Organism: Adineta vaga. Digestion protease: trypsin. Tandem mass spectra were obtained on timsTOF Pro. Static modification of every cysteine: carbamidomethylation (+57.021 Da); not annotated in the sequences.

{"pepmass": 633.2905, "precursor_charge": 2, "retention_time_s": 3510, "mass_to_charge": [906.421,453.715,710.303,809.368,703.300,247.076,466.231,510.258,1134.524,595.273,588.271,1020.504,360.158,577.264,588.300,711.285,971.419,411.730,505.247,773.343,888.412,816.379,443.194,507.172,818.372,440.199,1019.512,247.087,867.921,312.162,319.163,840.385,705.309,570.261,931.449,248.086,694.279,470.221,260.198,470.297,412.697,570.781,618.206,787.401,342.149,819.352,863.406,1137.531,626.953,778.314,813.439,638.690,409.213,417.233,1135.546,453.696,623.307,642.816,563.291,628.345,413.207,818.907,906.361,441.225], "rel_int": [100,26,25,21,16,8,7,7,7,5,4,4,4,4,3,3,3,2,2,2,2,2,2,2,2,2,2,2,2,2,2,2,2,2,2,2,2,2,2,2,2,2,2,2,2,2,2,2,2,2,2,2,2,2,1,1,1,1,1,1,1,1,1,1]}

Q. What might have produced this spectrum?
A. MEVPVDEFDGK
Conf.: very strong

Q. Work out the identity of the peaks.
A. {"319.163": "y3", "342.149": "b3-H2O", "360.158": "b3", "453.715": "y8^2", "466.231": "y4", "507.172": "internal-DEFD", "577.264": "y5-H2O", "588.271": "internal-PVDEF", "595.273": "y5", "710.303": "y6", "809.368": "y7", "888.412": "y8-H2O", "906.421": "y8", "1134.524": "y10"}